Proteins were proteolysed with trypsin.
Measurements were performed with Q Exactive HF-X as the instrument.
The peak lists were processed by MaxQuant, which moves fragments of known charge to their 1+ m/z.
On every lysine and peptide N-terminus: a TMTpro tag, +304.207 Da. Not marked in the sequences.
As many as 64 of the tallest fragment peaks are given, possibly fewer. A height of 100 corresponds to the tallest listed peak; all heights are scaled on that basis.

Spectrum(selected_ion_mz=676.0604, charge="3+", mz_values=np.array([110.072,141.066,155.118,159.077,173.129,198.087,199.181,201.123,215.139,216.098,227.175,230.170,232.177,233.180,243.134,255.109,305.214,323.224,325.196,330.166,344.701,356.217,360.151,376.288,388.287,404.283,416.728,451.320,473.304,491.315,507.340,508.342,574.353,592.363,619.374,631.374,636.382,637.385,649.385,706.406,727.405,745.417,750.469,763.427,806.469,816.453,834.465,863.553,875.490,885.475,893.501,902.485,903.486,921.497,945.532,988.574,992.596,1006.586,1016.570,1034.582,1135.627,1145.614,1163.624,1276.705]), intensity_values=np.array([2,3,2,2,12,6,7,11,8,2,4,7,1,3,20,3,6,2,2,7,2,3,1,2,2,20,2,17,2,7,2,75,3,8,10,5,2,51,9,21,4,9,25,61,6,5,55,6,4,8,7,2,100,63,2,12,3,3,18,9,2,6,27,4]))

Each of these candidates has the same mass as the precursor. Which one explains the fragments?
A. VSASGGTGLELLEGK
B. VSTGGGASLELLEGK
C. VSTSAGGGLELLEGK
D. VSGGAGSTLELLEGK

Candidate B, VSTGGGASLELLEGK. Matched b and y ions: 15 for A, 17 for B, 13 for C and 12 for D.

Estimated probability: 99%
Annotated peaks: 903.486: b8-18, 508.342: y2, 921.497: b8, 763.427: b6, 834.465: b7, 637.385: y3, 1163.624: b10, 750.469: y4, 706.406: b5, 243.134: LE internal, 404.283: b1, 1016.570: b9-18, 451.320: y1, 173.129: SL-28 internal, 201.123: SL internal, 619.374: y3-18, 1034.582: b9, 745.417: b6-18, 649.385: b4, 215.139: LE-28 internal, 592.363: b3, 491.315: b2, 893.501: a8, 330.166: SLE internal, 199.181: LL-28 internal, 863.553: y5, 1145.614: b10-18, 198.087: TGG-18 internal, 305.214: tag ion, 806.469: a7, 631.374: b4-18, 816.453: b7-18, 227.175: LL internal, 1276.705: b11, 992.596: y6, 574.353: b3-18, 1006.586: a9, 141.066: TG-18 internal, 356.217: LEL internal, 473.304: b2-18, 376.288: a1, 159.077: TG internal, 1135.627: a10, 216.098: TGG internal